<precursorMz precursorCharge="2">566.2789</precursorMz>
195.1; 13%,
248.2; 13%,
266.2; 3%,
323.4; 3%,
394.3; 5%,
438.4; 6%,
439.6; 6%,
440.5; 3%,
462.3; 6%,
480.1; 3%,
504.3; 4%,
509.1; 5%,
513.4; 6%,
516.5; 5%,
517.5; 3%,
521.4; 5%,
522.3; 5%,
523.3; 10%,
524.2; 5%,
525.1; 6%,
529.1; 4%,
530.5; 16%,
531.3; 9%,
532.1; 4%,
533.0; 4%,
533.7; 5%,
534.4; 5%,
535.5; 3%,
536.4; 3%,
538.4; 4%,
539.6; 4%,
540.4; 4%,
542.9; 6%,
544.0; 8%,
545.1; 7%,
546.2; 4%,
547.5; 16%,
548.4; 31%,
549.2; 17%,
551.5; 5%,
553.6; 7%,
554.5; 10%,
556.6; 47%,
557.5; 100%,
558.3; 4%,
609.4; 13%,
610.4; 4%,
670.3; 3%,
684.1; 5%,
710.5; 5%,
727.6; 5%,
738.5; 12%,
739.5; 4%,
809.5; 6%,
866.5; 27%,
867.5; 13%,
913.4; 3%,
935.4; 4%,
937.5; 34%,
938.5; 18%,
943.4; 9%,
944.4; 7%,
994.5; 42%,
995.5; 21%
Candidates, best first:
* HGAGAEFSTVR (99%)
Calculated monoisotopic mass: 1130.5469 Da
Mass error: -3.2 ppm
Peak identities: 557.5 is precursor-H2O 2+; 994.5 is y10; 937.5 is y9; 866.5 is y8; 995.5 is y10 M+1; 938.5 is y9 M+1; 195.1 is b2; 248.2 is b3-H2O; 609.4 is y5; 867.5 is y8 M+1; 738.5 is y6; 523.3 is b6; 462.3 is y4; 809.5 is y7; 394.3 is b5; 610.4 is y5 M+1; 670.3 is b7; 266.2 is b3

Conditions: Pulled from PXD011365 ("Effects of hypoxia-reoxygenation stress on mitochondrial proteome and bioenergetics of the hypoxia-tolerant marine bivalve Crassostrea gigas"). Organism of origin: Magallana gigas. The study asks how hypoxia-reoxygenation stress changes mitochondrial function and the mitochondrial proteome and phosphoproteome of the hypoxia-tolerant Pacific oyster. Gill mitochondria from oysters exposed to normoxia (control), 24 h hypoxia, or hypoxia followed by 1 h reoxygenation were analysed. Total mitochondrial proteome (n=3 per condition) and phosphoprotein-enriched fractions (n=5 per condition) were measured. Sample conditions: material: gill mitochondria; extract: phosphoprotein-enriched mitochondrial proteins. The enzyme used for digestion was trypsin. Fragments were measured at unit resolution, so match them within 0.5 m/z.